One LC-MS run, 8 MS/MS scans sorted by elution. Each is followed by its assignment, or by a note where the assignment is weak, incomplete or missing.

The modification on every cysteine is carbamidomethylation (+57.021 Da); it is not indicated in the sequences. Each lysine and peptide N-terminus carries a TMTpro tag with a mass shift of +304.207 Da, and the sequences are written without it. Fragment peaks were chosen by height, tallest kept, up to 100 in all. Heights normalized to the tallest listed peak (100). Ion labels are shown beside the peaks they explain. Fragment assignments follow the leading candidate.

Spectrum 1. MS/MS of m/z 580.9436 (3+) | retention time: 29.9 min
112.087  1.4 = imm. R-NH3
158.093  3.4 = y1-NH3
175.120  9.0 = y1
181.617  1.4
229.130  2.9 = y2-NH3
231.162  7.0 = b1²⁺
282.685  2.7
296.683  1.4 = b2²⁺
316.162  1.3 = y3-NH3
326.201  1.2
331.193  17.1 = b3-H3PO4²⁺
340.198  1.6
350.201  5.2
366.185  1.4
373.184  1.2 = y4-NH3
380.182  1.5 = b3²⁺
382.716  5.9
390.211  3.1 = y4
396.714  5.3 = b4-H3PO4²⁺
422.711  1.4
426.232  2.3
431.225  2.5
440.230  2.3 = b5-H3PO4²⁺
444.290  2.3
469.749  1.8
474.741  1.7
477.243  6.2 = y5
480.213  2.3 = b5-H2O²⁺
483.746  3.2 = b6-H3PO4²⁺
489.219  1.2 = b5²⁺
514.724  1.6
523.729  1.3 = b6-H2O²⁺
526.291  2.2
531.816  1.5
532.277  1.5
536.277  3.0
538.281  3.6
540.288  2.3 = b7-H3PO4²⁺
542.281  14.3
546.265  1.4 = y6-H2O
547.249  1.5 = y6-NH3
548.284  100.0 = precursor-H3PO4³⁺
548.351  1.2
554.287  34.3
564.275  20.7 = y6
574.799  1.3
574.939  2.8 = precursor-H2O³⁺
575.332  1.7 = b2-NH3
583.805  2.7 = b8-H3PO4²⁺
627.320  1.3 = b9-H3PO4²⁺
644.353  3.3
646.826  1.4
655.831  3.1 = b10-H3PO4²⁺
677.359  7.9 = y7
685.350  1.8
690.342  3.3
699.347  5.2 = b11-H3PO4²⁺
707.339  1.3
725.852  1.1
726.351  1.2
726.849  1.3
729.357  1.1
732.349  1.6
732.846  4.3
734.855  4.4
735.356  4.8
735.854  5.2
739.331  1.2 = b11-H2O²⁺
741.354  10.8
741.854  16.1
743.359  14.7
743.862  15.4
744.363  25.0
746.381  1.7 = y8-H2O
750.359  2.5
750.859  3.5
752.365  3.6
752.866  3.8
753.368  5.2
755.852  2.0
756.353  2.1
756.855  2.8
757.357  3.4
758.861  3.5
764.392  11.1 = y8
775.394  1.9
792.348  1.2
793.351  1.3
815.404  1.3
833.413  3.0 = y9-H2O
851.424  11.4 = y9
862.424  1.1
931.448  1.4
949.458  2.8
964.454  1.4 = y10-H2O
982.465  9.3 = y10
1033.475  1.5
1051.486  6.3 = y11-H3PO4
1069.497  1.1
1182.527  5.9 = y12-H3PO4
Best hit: RMS[Phospho]MSSISSGSAR (prob. 0.99)
Mods: phosphorylation on S3; Chemical formula: C59[13C]7H119N20[15N]2O26PS2; Bond coverage: 10 of 12; Protein match: Serine/threonine-protein kinase 32C (Stk32c, Q8QZV4); Position in protein: 67-79; Residues the ladder does not order: G10-A12

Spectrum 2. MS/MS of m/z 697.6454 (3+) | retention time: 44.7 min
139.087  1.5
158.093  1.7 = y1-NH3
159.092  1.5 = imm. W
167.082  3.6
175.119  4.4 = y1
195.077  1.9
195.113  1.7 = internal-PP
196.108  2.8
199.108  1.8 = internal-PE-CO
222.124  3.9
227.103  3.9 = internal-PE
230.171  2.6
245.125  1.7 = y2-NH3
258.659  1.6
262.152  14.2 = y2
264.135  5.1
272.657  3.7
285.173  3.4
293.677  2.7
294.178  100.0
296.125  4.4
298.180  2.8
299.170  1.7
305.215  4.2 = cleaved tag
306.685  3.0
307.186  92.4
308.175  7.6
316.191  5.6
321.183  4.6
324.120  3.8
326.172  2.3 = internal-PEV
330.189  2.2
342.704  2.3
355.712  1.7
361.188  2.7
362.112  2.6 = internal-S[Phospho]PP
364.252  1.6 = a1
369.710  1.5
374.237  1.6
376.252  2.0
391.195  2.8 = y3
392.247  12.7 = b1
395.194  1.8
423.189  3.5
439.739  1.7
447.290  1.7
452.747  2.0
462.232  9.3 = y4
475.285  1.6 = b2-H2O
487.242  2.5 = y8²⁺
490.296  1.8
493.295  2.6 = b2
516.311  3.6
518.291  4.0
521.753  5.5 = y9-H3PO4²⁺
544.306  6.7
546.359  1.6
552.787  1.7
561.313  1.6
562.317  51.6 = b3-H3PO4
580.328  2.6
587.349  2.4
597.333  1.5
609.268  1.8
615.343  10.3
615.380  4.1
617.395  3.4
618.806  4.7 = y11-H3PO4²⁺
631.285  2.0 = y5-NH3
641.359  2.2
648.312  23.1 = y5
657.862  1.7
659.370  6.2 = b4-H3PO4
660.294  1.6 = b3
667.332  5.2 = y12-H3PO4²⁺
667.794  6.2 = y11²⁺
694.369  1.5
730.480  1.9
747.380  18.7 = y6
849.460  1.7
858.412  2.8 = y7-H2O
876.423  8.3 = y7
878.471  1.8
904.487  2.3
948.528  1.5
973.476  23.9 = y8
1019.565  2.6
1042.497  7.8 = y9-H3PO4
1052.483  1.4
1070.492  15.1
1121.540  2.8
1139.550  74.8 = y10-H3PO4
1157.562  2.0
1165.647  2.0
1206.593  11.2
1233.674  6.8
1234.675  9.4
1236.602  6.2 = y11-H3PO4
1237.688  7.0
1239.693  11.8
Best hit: STS[Phospho]PPPS[Phospho]PEVWAESR (prob. 0.99)
Mods: phosphorylation on S3 and phosphorylation on S7; Chemical formula: C79[13C]7H134N20[15N]2O34P2; Bond coverage: 12 of 14; Protein match: Dematin (Dmtn, Q9WV69); Position in protein: 90-104; Residues the ladder does not order: P5-S7

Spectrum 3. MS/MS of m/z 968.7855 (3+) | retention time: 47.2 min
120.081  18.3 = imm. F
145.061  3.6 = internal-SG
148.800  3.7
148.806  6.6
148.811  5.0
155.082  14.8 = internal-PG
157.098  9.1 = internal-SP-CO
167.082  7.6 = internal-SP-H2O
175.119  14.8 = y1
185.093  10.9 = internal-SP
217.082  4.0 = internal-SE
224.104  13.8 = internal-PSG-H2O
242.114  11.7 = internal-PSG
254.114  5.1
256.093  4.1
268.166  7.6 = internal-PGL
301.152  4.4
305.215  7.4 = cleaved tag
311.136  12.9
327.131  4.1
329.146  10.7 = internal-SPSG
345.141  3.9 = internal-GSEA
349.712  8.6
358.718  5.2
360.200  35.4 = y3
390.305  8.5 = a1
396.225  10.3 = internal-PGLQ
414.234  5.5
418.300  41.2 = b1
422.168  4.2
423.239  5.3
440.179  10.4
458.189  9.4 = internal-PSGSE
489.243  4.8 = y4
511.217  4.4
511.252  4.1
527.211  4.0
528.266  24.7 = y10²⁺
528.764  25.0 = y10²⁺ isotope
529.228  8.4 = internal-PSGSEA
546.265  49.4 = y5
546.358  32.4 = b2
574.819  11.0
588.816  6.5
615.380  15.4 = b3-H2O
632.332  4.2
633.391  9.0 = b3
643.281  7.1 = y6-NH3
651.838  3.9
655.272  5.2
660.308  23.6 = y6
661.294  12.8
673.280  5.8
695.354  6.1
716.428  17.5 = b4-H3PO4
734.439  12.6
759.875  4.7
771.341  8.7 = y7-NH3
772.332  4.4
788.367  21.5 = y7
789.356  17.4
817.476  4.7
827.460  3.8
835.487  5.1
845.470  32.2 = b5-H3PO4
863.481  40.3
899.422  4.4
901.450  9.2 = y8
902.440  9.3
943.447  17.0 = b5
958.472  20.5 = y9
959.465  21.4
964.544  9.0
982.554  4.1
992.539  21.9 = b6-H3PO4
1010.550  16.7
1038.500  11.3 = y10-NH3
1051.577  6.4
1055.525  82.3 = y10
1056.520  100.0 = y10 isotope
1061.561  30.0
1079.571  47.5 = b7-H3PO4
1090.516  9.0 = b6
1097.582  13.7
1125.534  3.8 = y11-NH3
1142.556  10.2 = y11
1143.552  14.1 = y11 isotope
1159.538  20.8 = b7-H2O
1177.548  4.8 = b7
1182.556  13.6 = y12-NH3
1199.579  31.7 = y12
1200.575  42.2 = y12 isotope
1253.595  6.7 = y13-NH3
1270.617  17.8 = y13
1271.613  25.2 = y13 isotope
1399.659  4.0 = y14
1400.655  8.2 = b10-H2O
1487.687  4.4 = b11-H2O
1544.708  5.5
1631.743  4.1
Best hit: LQST[Phospho]EFSPSGSEAGSPGLQNGEGQR (prob. 0.45) or LQSTEFS[Phospho]PSGSEAGSPGLQNGEGQR (prob. 0.35) or LQS[Phospho]TEFSPSGSEAGSPGLQNGEGQR (prob. 0.15)
The fragments leave the site open.
Protein match: Dematin (Dmtn, Q9WV69); Position in protein: 301-325

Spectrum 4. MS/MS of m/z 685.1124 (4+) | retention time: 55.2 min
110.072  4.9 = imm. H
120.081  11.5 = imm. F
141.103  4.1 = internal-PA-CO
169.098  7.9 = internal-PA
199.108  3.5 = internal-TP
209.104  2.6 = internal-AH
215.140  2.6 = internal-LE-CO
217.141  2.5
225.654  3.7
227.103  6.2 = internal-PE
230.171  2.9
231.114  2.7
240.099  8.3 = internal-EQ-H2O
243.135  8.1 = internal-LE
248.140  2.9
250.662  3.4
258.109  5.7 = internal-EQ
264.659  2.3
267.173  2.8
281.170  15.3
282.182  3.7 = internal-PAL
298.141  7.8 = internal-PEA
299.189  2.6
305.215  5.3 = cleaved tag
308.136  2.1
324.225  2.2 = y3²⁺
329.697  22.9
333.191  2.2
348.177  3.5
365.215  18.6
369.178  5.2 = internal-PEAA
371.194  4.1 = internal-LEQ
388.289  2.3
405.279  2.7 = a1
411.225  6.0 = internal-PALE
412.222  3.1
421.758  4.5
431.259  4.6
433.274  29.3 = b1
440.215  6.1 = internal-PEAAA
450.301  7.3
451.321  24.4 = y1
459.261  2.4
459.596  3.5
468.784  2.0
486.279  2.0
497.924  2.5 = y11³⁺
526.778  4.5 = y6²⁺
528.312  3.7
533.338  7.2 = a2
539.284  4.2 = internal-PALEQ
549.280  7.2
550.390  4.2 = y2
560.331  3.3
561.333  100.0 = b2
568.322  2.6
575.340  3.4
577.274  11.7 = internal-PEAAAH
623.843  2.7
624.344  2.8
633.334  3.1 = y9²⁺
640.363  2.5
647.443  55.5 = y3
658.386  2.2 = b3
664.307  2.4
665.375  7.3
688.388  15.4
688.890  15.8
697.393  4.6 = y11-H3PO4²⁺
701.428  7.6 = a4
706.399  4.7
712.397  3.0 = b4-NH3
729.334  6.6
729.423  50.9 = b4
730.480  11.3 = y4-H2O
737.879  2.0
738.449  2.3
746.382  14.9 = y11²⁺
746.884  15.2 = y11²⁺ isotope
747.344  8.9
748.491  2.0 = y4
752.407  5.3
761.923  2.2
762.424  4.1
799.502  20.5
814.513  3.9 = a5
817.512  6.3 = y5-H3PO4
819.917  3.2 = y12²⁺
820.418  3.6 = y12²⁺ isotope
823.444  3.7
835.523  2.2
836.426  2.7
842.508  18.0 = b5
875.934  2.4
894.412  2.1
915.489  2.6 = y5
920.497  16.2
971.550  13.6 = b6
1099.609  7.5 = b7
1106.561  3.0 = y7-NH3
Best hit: QQPALEQFPEAAAHS[Phospho]TPVK (prob. 0.60) or QQPALEQFPEAAAHST[Phospho]PVK (prob. 0.35)
The fragments leave the site open.

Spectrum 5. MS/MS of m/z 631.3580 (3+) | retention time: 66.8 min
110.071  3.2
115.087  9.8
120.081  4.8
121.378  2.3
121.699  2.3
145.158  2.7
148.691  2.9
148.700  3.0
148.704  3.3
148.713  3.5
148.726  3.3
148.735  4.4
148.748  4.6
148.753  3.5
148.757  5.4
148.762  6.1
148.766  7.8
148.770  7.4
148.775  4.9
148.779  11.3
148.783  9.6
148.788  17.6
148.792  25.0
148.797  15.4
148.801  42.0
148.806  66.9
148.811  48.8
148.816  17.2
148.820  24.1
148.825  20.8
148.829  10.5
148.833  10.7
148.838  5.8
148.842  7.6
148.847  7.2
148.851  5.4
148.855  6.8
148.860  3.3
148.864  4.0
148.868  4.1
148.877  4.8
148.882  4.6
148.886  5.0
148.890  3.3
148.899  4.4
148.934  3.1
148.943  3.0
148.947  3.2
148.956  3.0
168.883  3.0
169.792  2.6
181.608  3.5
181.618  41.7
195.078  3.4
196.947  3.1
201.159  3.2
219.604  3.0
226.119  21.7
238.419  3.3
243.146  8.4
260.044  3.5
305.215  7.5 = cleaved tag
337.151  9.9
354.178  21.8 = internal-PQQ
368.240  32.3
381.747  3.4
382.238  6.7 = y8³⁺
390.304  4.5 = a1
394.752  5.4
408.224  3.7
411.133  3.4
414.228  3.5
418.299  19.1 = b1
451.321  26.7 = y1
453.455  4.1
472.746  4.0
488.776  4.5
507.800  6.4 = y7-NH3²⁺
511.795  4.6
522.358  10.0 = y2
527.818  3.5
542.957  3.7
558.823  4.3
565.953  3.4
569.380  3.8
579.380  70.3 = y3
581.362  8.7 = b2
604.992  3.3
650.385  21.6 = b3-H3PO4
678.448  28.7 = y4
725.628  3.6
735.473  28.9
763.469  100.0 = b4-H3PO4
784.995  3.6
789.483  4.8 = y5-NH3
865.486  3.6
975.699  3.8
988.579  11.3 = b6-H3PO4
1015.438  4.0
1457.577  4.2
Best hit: LYS[Phospho]LPQQVGAK (prob. 0.99)
Mods: phosphorylation on S3; Chemical formula: C71[13C]14H141N16[15N]4O25P; Bond coverage: 7 of 10; Protein match: Potassium/sodium hyperpolarization-activated cyclic nucleotide-gated channel 4 (Hcn4, O70507); Position in protein: 12-22; Residues the ladder does not order: L4-Q7

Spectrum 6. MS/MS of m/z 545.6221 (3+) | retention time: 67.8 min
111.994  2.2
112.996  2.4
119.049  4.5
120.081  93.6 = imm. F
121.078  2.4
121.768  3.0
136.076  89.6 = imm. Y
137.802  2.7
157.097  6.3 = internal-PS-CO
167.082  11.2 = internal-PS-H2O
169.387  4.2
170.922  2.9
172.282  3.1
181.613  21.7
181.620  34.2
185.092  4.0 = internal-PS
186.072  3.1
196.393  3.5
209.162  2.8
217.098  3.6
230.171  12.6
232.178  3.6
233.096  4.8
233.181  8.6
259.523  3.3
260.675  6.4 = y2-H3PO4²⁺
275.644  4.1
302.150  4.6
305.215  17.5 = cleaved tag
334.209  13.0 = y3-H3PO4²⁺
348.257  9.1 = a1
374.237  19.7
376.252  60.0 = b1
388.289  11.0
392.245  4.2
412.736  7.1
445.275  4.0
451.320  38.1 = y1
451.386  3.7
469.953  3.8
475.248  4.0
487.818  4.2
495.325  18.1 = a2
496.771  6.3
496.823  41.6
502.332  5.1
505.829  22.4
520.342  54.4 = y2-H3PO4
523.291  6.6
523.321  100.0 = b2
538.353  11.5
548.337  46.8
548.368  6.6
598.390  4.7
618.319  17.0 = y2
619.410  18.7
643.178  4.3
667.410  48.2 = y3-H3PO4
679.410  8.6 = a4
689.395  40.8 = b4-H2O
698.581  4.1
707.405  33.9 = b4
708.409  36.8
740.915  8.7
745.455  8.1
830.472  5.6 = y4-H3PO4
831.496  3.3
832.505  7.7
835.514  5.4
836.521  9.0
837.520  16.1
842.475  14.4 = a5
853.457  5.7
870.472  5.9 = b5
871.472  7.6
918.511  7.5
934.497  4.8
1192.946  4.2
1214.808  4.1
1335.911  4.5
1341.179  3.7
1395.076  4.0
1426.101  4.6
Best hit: AFPSYFS[Phospho]K (prob. 0.99)
Mods: phosphorylation on S7; Chemical formula: C63[13C]14H114N11[15N]4O21P; Bond coverage: 6 of 7; Protein match: Cytochrome b-c1 complex subunit 8 (Uqcrq, Q9CQ69); Position in protein: 26-33; Residues the ladder does not order: P3-S4

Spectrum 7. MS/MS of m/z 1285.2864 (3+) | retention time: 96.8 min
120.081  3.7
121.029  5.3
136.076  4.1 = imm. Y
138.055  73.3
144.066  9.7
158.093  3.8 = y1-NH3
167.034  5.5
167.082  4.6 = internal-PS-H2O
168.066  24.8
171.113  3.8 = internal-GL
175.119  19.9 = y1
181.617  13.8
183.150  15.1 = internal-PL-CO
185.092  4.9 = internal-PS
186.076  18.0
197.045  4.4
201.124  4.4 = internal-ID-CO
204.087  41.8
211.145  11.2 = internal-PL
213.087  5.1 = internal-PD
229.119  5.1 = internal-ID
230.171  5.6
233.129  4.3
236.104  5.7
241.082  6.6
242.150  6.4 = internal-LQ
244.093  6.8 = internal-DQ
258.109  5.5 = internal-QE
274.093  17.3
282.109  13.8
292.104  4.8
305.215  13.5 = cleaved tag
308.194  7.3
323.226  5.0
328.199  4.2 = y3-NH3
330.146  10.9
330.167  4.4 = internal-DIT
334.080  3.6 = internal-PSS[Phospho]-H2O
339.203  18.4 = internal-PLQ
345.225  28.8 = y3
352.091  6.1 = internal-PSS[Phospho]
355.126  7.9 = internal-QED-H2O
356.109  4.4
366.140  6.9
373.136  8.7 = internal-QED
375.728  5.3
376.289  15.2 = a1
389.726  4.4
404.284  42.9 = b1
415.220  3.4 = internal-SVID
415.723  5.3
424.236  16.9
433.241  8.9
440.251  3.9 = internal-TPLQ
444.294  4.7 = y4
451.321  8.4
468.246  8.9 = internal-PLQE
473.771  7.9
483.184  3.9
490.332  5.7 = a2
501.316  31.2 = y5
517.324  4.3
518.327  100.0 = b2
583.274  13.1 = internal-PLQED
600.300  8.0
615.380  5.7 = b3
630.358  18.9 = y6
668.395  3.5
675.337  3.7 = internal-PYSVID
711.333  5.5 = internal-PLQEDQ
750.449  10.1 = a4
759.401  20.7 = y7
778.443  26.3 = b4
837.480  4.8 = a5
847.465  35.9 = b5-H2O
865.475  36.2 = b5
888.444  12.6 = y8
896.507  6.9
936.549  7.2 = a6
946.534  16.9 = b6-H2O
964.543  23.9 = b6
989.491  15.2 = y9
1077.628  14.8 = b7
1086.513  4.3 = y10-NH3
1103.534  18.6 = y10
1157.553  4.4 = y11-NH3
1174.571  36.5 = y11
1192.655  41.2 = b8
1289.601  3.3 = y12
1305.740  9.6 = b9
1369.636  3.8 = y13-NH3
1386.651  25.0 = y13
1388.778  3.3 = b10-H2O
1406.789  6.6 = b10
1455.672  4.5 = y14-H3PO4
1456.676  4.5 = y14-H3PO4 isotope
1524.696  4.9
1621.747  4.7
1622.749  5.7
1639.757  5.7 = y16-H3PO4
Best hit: VNPYSVIDITPLQEDQPSS[Phospho]PDANTEEEGVGLR (prob. 0.90) or VNPYSVIDITPLQEDQPS[Phospho]SPDANTEEEGVGLR (prob. 0.05)
The fragments leave the site open.
Mods: phosphorylation on S19; Chemical formula: C156[13C]7H259N40[15N]2O63P; Bond coverage: 22 of 31; Protein match: Rho guanine nucleotide exchange factor 10 (Arhgef10, Q8C033); Position in protein: 90-121; Residues the ladder does not order: P11-S19, G30-L31

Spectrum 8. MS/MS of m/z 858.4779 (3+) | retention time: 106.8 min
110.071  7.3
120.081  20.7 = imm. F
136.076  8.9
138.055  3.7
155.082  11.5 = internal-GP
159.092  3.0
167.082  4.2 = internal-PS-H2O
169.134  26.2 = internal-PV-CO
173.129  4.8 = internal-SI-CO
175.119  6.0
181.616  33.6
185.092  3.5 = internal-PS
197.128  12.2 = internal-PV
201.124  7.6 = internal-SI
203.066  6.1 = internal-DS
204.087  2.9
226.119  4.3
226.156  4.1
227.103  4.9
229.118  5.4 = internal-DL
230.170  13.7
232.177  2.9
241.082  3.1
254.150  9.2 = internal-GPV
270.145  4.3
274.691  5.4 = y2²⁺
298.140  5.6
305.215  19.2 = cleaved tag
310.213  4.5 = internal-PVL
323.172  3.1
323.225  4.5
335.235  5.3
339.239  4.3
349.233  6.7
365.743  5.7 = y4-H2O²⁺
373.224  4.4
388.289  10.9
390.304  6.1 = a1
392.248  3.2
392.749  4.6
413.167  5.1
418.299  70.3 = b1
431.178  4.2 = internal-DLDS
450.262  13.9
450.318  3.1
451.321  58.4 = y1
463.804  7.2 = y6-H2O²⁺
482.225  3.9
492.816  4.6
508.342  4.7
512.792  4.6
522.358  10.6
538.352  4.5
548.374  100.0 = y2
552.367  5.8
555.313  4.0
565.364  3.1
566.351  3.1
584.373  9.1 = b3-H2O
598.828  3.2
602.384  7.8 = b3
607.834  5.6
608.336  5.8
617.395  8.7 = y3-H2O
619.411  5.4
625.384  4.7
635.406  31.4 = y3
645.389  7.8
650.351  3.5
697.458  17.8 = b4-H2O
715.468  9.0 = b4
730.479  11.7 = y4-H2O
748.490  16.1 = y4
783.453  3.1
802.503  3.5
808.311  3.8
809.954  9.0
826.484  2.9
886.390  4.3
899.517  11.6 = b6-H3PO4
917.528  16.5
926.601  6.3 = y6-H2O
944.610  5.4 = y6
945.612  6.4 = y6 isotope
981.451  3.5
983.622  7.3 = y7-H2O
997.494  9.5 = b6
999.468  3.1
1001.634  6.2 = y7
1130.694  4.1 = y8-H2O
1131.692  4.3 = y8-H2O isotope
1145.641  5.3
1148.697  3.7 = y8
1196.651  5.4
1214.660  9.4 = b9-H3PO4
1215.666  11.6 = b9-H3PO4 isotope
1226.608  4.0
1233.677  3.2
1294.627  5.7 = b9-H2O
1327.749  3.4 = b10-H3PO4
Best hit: LPSIS[Phospho]DLDSIFGPVLSPK (prob. 0.55) or LPSISDLDS[Phospho]IFGPVLSPK (prob. 0.45)
The fragments leave the site open.
Protein match: SH3-containing GRB2-like protein 3-interacting protein 1 (Sgip1, Q8VD37); Position in protein: 285-302

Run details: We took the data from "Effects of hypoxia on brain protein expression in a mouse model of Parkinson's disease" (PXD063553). Material from Mus musculus was analysed. The study tests whether chronic continuous hypoxia (11% oxygen) prevents neurodegeneration in a mouse Parkinson's disease model made by intrastriatal injection of alpha-synuclein preformed fibrils, with alpha-synuclein monomer as the control. Substantia nigra proteomes and phosphoproteomes from four groups (monomer or fibril injection, each under normoxia or hypoxia) were quantified by TMTpro multiplexing. Sample details: strain: C57BL/6J; material: substantia nigra; extract: phosphopeptide enrichment (Fe-NTA); method: TMTpro multiplex, Orbitrap LC-MS/MS; mixed conditions: alpha-synuclein monomer or preformed fibril injection, normoxia (21% oxygen) or hypoxia (11% oxygen). Digestion: trypsin. Fragmentation was carried out by HCD.